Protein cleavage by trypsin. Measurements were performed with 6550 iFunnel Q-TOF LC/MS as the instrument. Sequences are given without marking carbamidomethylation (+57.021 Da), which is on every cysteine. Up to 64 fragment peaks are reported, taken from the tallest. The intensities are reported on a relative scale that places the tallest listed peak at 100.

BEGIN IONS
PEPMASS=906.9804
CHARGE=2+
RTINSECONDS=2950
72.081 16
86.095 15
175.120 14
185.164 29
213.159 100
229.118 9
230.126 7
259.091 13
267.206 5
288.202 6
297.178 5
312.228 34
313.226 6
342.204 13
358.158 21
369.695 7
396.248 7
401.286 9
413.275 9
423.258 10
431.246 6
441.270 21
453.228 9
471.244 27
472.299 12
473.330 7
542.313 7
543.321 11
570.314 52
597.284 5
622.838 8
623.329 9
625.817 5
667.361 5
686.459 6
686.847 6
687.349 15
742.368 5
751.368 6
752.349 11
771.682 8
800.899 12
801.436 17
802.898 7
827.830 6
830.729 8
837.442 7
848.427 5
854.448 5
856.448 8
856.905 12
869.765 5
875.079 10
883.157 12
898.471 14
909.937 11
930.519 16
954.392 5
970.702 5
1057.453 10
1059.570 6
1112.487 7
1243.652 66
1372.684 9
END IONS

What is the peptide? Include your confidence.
{"VLVEEPSEEDTIAILR": "firm, 99%"}

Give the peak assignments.
imm V = 72.08, imm L/I = 86.10, y1 = 175.12, a2 = 185.16, b2 = 213.16, internal-VE = 229.12, internal-EE = 259.09, y2 = 288.20, b3 = 312.23, internal-LVE = 342.20, internal-VEE = 358.16, y3 = 401.29, a4 = 413.28, b4-H2O = 423.26, b4 = 441.27, internal-LVEE = 471.24, a5 = 542.31, b5 = 570.31, b6 = 667.36, y6 = 686.46, y12²⁺ = 686.85, y13-H2O²⁺ = 742.37, y13²⁺ = 751.37, y14²⁺ = 800.90, y15-H2O²⁺ = 848.43, precursor-NH3²⁺ = 898.47, y8 = 930.52, y9 = 1059.57, y11 = 1243.65, y12 = 1372.68

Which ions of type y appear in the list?
y1, y2, y3, y6, y8, y9, y11, y12, y13 and y14.

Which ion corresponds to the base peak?
Ion b2 is the peak at m/z 213.159: the first 2 residues (VL), charge 1+.

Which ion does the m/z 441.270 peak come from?
The signal at m/z 441.270 is annotated b4: the first 4 residues (VLVE), charge 1+.

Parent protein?
Chaperone protein ClpB (clpB, A0ABR6V857), residues 336 to 351.